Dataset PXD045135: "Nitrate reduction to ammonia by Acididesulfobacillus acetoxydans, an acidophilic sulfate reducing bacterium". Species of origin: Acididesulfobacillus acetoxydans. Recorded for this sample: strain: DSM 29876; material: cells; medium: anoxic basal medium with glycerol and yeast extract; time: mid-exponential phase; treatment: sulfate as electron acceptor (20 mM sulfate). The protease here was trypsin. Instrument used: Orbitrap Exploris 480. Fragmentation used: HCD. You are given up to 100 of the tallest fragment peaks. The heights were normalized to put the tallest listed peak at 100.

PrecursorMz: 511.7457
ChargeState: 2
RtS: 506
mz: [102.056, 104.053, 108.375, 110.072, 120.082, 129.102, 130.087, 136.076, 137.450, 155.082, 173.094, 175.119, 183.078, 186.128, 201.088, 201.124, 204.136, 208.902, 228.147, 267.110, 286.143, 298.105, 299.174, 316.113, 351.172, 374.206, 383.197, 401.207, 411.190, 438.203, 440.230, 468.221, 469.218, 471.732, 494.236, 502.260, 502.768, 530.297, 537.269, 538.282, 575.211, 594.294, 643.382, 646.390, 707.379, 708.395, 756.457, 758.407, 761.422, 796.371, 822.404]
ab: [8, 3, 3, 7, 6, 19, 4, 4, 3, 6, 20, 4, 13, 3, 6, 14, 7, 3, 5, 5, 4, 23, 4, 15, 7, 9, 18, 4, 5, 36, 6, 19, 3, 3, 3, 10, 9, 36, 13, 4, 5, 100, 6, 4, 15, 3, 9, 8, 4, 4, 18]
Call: EADIGVSM(ox)GK
Confidence: 0.99
Other possibilities: none found
Matched intensity: 68% | Cleavages seen: 7 of 9 | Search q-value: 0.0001 | Order not fixed by the main ion series: E1-A2, G9-K10
Explained peaks:
* 102.056 = a1
* 104.053 = immonium M
* 129.102 = y1-H2O
* 130.087 = y1-NH3
* 173.094 = a2
* 183.078 = b2-H2O
* 201.088 = b2
* 204.136 = y2
* 286.143 = DIG internal
* 298.105 = b3-H2O
* 316.113 = b3
* 351.172 = y3
* 374.206 = y4-CH4SO
* 411.190 = b4-H2O
* 438.203 = y4
* 530.297 = y6-CH4SO
* 537.269 = y5
* 594.294 = y6
* 643.382 = y7-CH4SO
* 707.379 = y7
* 758.407 = y8-CH4SO
* 822.404 = y8